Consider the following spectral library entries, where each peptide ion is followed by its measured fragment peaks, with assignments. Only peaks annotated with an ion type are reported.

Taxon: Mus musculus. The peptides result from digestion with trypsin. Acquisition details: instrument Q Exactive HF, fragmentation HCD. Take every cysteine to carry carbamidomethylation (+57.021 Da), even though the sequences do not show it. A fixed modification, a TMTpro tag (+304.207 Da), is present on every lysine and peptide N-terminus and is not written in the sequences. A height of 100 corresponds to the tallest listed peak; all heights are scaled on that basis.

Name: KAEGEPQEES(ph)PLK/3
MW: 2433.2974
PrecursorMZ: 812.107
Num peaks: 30
198.124 4 internal PQ-CO
226.119 22 internal PQ
305.214 24 intact tag
355.161 13 internal EPQ
365.743 6 y4-H3PO4(2+)
369.262 8 b1(2+)
404.780 6 b2(2+)
451.320 100 y1
469.302 15 b3(2+)
484.204 4 internal EPQE
497.813 8 b4(2+)
562.334 45 b5(2+)
564.404 19 y2
607.342 5 y8-H3PO4(2+)
610.860 8 b6(2+)
661.457 78 y3
674.890 20 b7(2+)
709.522 5 a1
730.478 19 y4-H3PO4
737.517 23 b1
739.411 9 b8(2+)
808.554 6 b2
838.443 10 b10-H3PO4(2+)
859.521 14 y5-H3PO4
937.597 11 b3
988.564 8 y6-H3PO4
994.619 6 b4
1095.666 17 a5
1123.661 33 b5
1213.674 20 y8-H3PO4
How sure: 99%

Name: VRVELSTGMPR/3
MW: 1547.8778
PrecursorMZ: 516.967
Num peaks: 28
157.109 9 y1-H2O
158.093 39 y1-NH3
175.119 59 y1
201.124 7 internal LS
229.118 8 internal VE
255.145 100 y2-NH3
272.172 43 y2
280.696 13 b2(2+)
305.214 28 intact tag
394.751 20 b4(2+)
404.283 15 b1
460.234 20 y4
543.358 32 b2-NH3
545.332 8 b7(2+)
561.282 25 y5
564.796 8 y10-NH3(2+)
564.837 7 b8-H2O(2+)
573.844 52 b8(2+)
639.364 8 b9(2+)
642.426 22 b3-NH3
648.313 56 y6
761.398 52 y7
771.469 24 b4-NH3
872.432 7 y8-H2O
890.439 21 y8
989.508 30 y9
1128.580 13 y10-NH3
1146.679 27 b8
How sure: 99%

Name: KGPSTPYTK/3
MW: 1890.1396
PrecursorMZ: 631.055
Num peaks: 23
233.129 15 internal PY-CO
261.124 7 internal PY
305.214 28 intact tag
369.262 17 b1(2+)
397.773 11 b2(2+)
451.320 51 y1
480.809 8 b4-H2O(2+)
489.815 31 b4(2+)
531.334 15 b5-H2O(2+)
534.358 6 y2-H2O
540.339 20 b5(2+)
552.368 65 y2
670.397 7 b7(2+)
715.432 20 y3
737.518 26 b1
794.476 11 y4-H2O
794.539 10 b2
812.484 100 y4
913.533 11 y5
1061.661 5 b5-H2O
1079.672 8 b5
1097.617 8 y7
1154.638 22 y8
How sure: 99%

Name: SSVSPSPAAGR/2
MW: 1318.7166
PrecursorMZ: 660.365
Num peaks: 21
158.092 36 y1-NH3
175.119 100 y1
232.141 13 y2
240.134 19 internal PAA
286.151 17 y3-NH3
303.178 14 y3
305.215 51 intact tag
392.246 34 b1
424.219 17 internal PSPAA
454.241 26 y5-NH3
471.267 35 y5
479.279 31 b2
550.353 16 a3
578.347 40 b3
638.327 15 y7-NH3
647.370 20 b4-H2O
655.353 51 y7
665.379 72 b4
742.387 31 y8
849.464 28 b6
928.486 29 y10
How sure: 99%

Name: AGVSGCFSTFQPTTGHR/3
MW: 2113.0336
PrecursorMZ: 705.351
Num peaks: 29
120.081 100 Imm-F
158.093 6 y1-NH3
175.119 35 y1
226.119 9 internal QP
276.134 6 internal FQ
305.214 22 intact tag
348.257 5 a1
369.200 8 y3
376.252 16 b1
433.273 31 b2
470.247 9 y4
494.236 4 internal PTTGH
504.347 12 a3
532.342 58 b3
571.295 10 y5
619.374 28 b4
650.338 8 y6-H2O
651.319 6 y6-NH3
658.385 8 b5-H2O
668.348 76 y6
676.396 22 b5
778.395 4 y7-H2O
779.379 10 y7-NH3
796.407 13 y7
808.431 11 a6
836.426 33 b6
943.476 13 y8
1044.522 8 y9
1131.555 8 y10
How sure: 99%

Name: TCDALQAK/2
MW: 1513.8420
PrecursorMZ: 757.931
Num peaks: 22
305.214 54 intact tag
347.102 12 internal CDA
378.267 9 a1
406.262 29 b1
451.320 73 y1
522.357 60 y2
566.292 10 b2
632.405 8 y3-H2O
633.389 20 y3-NH3
650.417 28 y3
681.320 100 b3
724.363 10 a4
752.357 71 b4
763.501 15 y4
834.538 23 y5
837.447 13 a5
865.442 51 b5
949.562 5 y6
965.505 7 a6
993.500 47 b6
1064.537 17 b7
1109.597 8 y7
How sure: 99%